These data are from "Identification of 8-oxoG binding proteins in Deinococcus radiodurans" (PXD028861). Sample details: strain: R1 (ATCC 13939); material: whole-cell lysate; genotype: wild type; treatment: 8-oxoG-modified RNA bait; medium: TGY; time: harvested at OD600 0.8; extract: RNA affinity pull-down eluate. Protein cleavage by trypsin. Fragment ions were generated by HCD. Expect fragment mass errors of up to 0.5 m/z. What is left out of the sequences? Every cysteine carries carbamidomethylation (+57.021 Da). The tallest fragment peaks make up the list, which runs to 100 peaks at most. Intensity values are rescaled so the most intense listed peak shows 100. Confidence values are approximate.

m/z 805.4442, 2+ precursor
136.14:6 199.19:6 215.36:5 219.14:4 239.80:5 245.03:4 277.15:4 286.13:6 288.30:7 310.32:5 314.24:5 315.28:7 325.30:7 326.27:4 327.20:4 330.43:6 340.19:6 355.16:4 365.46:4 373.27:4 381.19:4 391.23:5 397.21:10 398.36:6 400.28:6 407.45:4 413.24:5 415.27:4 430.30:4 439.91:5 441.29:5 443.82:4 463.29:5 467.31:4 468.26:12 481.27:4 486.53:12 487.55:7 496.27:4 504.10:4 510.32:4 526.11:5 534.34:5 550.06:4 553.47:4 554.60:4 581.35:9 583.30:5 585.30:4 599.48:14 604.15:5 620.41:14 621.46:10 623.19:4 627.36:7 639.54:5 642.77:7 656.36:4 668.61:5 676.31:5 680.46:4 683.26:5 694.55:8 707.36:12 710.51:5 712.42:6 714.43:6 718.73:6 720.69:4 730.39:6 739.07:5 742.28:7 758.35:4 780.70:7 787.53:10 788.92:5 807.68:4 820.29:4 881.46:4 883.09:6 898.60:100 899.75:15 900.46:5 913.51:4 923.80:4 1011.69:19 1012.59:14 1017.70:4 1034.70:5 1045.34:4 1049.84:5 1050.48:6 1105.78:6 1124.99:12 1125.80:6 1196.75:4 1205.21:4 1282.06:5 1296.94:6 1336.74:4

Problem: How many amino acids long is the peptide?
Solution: The peptide has 15 residues.

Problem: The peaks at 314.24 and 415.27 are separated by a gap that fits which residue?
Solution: A residue mass of 101.05, that of threonine (T), matches the observed gap of 101.03.

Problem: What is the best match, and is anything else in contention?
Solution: EALTALLPAPEDTLR (firm, 99%)

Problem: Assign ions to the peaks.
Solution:
- 898.60: y8
- 1011.69: y9
- 899.75: y8 13C
- 599.48: b6
- 1012.59: y9 13C
- 486.53: b5 or y4-H2O
- 468.26: b5-H2O
- 397.21: b4-H2O
- 581.35: b6-H2O
- 694.55: b7-H2O
- 288.30: y2
- 314.24: b3
- 415.27: b4

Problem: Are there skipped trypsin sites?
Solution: No, none.

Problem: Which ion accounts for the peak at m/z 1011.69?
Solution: It is y9 at m/z 1011.69: the last 9 residues (LPAPEDTLR), charge 1+.

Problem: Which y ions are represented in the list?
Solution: y2, y8 and y9.

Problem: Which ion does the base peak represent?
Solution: At m/z 898.60: y8, corresponding to the last 8 residues (PAPEDTLR), charge 1+.